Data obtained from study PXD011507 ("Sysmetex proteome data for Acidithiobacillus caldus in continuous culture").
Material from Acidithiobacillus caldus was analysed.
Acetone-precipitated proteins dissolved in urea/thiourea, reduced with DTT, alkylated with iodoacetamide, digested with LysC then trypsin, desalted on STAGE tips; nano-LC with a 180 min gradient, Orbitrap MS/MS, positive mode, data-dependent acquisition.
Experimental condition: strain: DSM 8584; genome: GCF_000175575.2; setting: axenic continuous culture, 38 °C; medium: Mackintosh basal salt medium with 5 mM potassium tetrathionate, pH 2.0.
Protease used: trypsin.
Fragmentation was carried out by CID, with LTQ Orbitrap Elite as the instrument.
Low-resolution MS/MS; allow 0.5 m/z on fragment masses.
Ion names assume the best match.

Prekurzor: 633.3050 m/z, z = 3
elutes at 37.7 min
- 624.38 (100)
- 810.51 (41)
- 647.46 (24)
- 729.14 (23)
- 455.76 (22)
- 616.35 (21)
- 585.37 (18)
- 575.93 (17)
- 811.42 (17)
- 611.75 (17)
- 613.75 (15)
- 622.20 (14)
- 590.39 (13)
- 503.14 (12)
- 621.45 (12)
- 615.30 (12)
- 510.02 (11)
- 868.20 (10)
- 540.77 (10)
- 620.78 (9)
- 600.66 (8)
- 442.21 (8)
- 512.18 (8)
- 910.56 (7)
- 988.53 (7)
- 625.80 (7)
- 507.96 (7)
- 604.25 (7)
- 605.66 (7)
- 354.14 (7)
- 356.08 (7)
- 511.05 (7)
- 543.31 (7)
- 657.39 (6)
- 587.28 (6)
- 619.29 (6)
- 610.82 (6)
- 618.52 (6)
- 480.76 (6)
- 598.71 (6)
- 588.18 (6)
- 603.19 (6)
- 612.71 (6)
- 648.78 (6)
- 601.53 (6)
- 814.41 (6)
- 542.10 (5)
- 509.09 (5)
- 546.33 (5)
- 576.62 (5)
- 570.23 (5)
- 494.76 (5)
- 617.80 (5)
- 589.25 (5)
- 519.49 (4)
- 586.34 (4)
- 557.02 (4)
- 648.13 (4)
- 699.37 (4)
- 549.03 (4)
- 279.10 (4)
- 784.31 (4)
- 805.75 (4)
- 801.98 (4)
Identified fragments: [(279.10, "b2"), (442.21, "b3"), (455.76, "y8++"), (540.77, "y13+++"), (543.31, "b8++"), (585.37, "y5"), (586.34, "y5 isotope"), (587.28, "b4-H2O"), (590.39, "y10++"), (600.66, "b9++"), (647.46, "y11++"), (657.39, "b10++"), (699.37, "y6"), (729.14, "y12++"), (810.51, "y13++"), (868.20, "y14++"), (910.56, "y8"), (988.53, "b7")]
Rank 1: YDYYNRLPNNPAQNR
Conf.: high
Molecular formula: C83H120N26O26
Error: +3.4 ppm
Intensity explained: 33%
Cleavages seen: 9 of 14
Organism: Acidithiobacillus caldus
Neutral mass: 1896.893 Da
Stretches of unproven order: R6-L7, P11-R15